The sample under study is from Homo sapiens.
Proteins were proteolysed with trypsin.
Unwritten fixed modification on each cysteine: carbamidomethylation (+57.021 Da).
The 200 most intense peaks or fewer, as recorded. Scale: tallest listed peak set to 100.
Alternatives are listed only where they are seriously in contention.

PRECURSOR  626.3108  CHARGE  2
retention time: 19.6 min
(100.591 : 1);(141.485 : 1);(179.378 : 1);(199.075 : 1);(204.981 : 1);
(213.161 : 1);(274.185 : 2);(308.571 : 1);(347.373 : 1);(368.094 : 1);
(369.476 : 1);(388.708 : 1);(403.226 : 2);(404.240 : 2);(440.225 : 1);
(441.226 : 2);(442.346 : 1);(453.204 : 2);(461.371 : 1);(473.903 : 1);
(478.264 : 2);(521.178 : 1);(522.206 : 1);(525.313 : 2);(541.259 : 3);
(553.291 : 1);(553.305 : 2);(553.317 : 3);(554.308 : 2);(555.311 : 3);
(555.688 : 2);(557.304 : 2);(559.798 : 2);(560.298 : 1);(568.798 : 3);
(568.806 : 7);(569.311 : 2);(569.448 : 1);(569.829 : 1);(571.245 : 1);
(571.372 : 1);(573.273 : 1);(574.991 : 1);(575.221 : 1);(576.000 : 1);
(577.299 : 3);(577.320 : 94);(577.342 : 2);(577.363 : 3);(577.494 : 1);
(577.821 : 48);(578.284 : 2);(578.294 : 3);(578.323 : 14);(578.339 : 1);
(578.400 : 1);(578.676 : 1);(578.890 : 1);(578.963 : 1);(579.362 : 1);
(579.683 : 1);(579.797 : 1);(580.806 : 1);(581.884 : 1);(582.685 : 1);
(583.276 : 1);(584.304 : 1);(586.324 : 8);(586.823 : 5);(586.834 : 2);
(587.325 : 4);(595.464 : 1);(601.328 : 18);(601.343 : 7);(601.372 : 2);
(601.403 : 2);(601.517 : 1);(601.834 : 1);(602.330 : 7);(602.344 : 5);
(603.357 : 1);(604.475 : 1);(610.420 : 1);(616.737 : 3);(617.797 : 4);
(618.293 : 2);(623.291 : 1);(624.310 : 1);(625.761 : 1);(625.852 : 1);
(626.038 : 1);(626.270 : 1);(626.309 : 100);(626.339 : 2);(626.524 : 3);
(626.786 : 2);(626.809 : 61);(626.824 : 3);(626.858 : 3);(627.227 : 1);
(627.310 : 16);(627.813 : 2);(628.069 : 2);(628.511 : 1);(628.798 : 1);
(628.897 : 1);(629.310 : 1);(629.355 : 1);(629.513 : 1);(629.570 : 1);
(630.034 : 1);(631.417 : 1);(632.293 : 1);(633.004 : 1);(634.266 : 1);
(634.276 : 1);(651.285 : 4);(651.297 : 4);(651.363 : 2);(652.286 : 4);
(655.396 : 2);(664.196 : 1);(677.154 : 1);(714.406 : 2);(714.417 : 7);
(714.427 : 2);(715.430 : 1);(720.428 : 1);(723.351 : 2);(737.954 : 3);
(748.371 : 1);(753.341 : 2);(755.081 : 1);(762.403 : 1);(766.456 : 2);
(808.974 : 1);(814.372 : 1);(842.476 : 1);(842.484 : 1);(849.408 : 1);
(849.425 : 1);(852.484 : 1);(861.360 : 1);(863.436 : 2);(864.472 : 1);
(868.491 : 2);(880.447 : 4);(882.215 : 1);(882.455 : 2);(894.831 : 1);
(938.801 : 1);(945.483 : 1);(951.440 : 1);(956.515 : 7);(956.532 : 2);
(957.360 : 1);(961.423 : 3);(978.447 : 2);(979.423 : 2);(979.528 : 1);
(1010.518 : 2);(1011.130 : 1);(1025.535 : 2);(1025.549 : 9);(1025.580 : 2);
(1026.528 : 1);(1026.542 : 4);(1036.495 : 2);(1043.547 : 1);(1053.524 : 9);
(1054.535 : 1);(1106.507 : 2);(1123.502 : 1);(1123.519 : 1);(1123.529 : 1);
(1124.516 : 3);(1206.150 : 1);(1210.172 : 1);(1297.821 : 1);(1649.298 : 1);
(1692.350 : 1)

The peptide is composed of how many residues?
A total of 10 residues.

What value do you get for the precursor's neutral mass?
1250.607 Da, which is the difference m/z − 1.00728 multiplied by 2.

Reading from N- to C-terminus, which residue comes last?
R (arginine).

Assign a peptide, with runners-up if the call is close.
{"KS(+79.97)NQIPTEVR": "99%"}

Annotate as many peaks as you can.
- y2+, 274.185
- y3+, 403.226
- b4-H3PO4+, 440.225
- b4-NH3+, 521.178
- b5-H3PO4+, 553.305
- precursor-H3PO4++, 577.320
- y5-NH3+, 584.304
- y5+, 601.328
- precursor-NH3++, 617.797
- a5+, 623.291
- precursor++, 626.309
- b5-NH3+, 634.266
- b5+, 651.285
- y6+, 714.417
- y7+, 842.484
- b8-H3PO4+, 880.447
- y8+, 956.515
- b8+, 978.447
- b9-H3PO4+, 979.528
- y9-H3PO4+, 1025.535
- y9-NH3+, 1106.507
- y9+, 1123.519

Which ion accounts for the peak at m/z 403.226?
Ion: y3+. m/z: 403.226. Corresponds to the last 3 residues (EVR), charge 1+.

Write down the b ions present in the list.
b5 and b8.